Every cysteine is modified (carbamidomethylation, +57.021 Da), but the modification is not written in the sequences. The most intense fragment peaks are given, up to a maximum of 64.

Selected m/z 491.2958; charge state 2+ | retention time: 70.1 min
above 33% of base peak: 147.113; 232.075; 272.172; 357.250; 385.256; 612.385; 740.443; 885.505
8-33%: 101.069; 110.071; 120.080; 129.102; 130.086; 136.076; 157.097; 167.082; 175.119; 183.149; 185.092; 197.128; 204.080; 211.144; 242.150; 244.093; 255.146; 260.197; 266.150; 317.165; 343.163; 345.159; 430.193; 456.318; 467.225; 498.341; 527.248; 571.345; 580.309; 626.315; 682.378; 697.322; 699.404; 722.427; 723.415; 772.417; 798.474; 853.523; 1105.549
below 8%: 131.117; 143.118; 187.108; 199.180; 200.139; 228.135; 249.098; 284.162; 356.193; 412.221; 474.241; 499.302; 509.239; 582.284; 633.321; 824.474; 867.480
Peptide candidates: {"GALQNIIPR": "strong"}
PTMs: none
Elemental formula: C43H76N14O12
Matched intensity: 34%
Annotated peaks: 175.119 = y1, 242.150 = b3, 255.146 = y2-NH3, 272.172 = y2, 356.193 = int. LQN, 385.256 = y3, 467.225 = b5-NH3, 498.341 = y4, 580.309 = b6-NH3, 612.385 = y5, 723.415 = y6-NH3, 740.443 = y6, 853.523 = y7

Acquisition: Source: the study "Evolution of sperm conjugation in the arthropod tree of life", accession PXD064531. The peptides result from digestion with trypsin. Spectrometer: Orbitrap Fusion Lumos.